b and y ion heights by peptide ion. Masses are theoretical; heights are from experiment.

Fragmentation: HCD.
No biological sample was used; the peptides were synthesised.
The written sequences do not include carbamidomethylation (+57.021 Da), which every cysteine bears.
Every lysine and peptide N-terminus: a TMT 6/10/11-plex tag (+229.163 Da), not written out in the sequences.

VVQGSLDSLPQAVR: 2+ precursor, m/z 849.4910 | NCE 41
175.119 480 y1
274.187 60 y2
329.239 979 b1
345.224 90 y3
428.307 430 b2
473.283 30 y4
556.366 240 b3
570.336 340 y5
613.387 130 b4
683.420 110 y6
700.419 210 b5
770.452 999 y7
813.503 80 b6
885.479 80 y8
928.530 340 b7
998.563 80 y9
1015.562 250 b8
1085.595 50 y10
1128.646 90 b9
1142.616 170 y11
1270.675 100 y12
1369.743 210 y13

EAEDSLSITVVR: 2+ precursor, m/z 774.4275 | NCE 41
175.119 999 y1
274.187 160 y2
359.213 579 b1
373.256 120 y3
430.250 210 b2
474.303 130 y4
559.292 240 b3
587.388 70 y5
674.319 709 b4
674.420 70 y6
761.352 699 b5
787.504 70 y7
874.436 170 b6
874.536 410 y8
961.468 480 b7
989.563 150 y9
1074.552 80 b8
1118.605 50 y10
1175.599 60 b9
1189.642 200 y11

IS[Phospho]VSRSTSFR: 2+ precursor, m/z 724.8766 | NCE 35
175.119 999 y1
322.187 150 y2
343.254 799 b1
409.219 130 y3
470.247 90 b6++
510.267 130 y4
753.400 50 y6
840.432 60 y7
939.486 60 b6

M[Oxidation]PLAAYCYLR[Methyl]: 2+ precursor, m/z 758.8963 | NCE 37
189.135 919 y1
302.219 60 y2
377.206 460 b1
465.282 70 y3
587.342 50 b3
625.313 50 y4
658.380 90 b4
729.417 110 b5
788.376 90 y5
859.413 180 y6
892.480 60 b6
930.450 240 y7
1043.534 80 y8
1052.511 30 b7
1140.587 999 y9

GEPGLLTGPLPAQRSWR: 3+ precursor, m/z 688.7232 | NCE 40
175.119 390 y1
287.192 130 b1
302.669 10 y4++
361.198 60 y2
416.234 549 b2
448.230 110 y3
450.744 130 y7++
513.287 40 b3
555.812 60 y9++
570.308 759 b4
584.323 100 y10++
604.331 20 y4
634.847 70 y11++
683.393 999 b5
691.389 50 y12++
732.390 10 y5
747.931 20 y13++
776.441 30 y14++
796.477 240 b6
803.427 40 y6
808.970 20 b14++
824.968 340 y15++
852.486 20 b15++
889.489 30 y16++
897.524 120 b7
900.480 170 y7
945.525 60 b16++
954.546 539 b8
1013.564 30 y8
1051.599 40 b9
1110.617 50 y9
1164.683 40 b10
1167.638 70 y10
1268.686 50 y11
1381.770 20 y12

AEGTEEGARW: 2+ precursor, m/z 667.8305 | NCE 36
205.097 150 y1
301.207 410 b1
361.198 80 y2
430.250 440 b2
487.271 230 b3
489.257 739 y4
565.786 669 b9++
588.319 460 b4
618.299 470 y5
717.362 999 b5
747.342 80 y6
846.404 849 b6
848.390 250 y7
903.426 809 b7
905.411 629 y8
974.463 589 b8
1034.454 430 y9

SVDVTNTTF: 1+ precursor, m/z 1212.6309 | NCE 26
317.202 80 b1
416.271 220 b2
531.298 999 b3
630.366 759 b4
731.414 559 b5
845.457 579 b6
946.504 829 b7
1047.552 719 b8

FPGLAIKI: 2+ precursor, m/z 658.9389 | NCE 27
377.239 999 b1
470.823 100 y7++
474.291 20 b2
489.360 80 y2
531.313 20 b3
593.392 190 b7++
644.397 50 b4
673.481 70 y4
715.434 40 b5
786.565 10 y5
828.518 30 b6
843.586 20 y6
940.639 490 y7

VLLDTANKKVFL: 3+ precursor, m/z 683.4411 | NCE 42
132.102 30 y1
279.170 50 y2
329.239 999 b1
442.323 669 b2
546.881 40 y5++
555.407 280 b3
603.902 110 y6++
657.413 150 b8++
670.434 819 b4
689.945 569 y8++
735.497 180 y4
747.458 140 y9++
771.481 190 b5
804.000 200 y10++
842.518 100 b6
860.542 280 y11++
956.561 90 b7
1206.797 50 y6

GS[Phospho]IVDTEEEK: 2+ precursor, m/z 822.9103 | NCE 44
287.192 969 b1
376.276 999 y1
454.190 120 b2
505.318 529 y2
634.361 280 y3
666.343 30 b4
763.404 130 y4
781.369 30 b5
864.451 310 y5
979.478 150 y6
1078.547 60 y7

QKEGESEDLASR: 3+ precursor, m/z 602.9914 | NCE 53
175.119 999 y1
262.151 200 y2
333.188 190 y3
358.229 360 b1
422.768 140 b3++
446.272 969 y4
451.279 70 b4++
515.800 210 b5++
559.316 130 b6++
561.299 120 y5
623.838 80 b7++
681.351 220 b8++
777.374 60 y7
906.416 30 y8
963.438 50 y9
1092.480 20 y10

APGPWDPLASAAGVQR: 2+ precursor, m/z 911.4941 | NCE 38
175.119 130 y1
301.207 609 b1
303.178 30 y2
398.260 40 b2
402.246 10 y3
455.282 90 b3
459.267 40 y4
530.305 40 y5
601.342 40 y6
684.357 10 y13++
688.374 70 y7
738.414 30 b5
759.411 60 y8
761.394 30 y15++
853.441 210 b6
872.495 20 y9
969.548 999 y10
1063.577 10 b8
1084.575 60 y11
1270.654 20 y12
1367.707 20 y13
1424.728 20 y14
1521.781 60 y15

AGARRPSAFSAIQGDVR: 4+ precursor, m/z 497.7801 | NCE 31
120.081 20 imm. F
175.119 90 y1
274.187 999 y2
287.651 20 y5++
332.868 10 b8+++
344.193 20 y6++
371.238 20 b5++
381.891 30 b9+++
389.214 30 y3
410.902 110 b10+++
434.581 300 b11+++
446.236 230 y4
463.280 80 b7++
472.275 220 b12+++
514.962 210 b13+++
533.969 40 b14+++
563.304 10 y16+++
572.311 979 b15+++
574.294 450 y5
615.849 120 b10++
651.367 549 b11++
687.378 90 y6
707.909 210 b12++
758.416 30 y7
771.939 10 b13++
845.448 20 y8
857.963 20 b15++

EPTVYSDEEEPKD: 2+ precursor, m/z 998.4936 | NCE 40
359.213 999 b1
456.266 100 b2
488.245 120 y6++
491.303 60 y2
557.313 240 b3
588.355 659 y3
656.382 160 b4
717.398 519 y4
819.445 90 b5
846.441 90 y5
975.483 100 y6
1021.504 120 b7
1150.547 60 b8
1177.542 70 y8
1279.589 70 b9
1340.605 50 y9